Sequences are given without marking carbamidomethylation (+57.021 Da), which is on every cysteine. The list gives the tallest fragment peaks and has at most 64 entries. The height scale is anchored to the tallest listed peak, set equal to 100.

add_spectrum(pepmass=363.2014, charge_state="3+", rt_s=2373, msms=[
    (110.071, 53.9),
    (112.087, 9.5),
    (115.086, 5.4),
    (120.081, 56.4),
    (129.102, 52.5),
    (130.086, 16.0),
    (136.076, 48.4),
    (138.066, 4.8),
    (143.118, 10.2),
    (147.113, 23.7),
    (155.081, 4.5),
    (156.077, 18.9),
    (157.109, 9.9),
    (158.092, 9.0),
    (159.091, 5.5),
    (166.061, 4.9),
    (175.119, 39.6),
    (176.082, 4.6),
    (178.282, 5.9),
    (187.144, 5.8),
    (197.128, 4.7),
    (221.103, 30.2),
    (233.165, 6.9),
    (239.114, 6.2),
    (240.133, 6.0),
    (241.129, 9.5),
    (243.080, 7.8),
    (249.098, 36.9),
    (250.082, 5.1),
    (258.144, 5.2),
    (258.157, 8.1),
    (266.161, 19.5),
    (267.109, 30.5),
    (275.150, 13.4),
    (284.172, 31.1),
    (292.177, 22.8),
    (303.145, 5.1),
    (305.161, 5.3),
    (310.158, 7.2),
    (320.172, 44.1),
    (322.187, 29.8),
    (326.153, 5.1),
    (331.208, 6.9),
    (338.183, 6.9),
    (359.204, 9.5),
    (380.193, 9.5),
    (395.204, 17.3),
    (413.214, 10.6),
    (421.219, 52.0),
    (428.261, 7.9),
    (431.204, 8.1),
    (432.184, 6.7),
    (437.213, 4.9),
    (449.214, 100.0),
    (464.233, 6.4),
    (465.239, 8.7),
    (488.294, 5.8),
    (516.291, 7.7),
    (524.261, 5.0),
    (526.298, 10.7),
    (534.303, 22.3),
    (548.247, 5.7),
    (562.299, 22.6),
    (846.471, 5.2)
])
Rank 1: RYELLEHK (confidence 0.99)
Modified residues: none
Formula: C49H78N14O14
Calculated monoisotopic mass: 1086.5822 Da
Precursor mass error: +0.2 ppm
Backbone bonds with an ion: 6 of 7
Source protein: Tyrosine-protein kinase BAZ1B (Baz1b, Q9Z277)
Residues: 526-533
Protein's organism: Mus musculus
Order not fixed by the main ion series: R1-Y2
Ions assigned: [(110.071, "H immonium"), (112.087, "R-NH3 immonium"), (129.102, "y1-H2O"), (130.086, "y1-NH3"), (136.076, "Y immonium"), (147.113, "y1"), (239.114, "internal EH-CO"), (249.098, "internal EH-H2O"), (266.161, "y2-H2O"), (267.109, "internal EH"), (284.172, "y2"), (292.177, "a2"), (303.145, "b2-NH3"), (320.172, "b2"), (380.193, "internal LEH"), (395.204, "y3-H2O"), (413.214, "y3"), (421.219, "a3"), (431.204, "b3-H2O"), (432.184, "b3-NH3"), (449.214, "b3"), (526.298, "y4"), (534.303, "a4"), (562.299, "b4")]

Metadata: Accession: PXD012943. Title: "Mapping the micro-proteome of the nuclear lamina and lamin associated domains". The sample analysed here came from Mus musculus. Digestion: trypsin. Acquisition details: instrument LTQ Orbitrap, fragmentation HCD.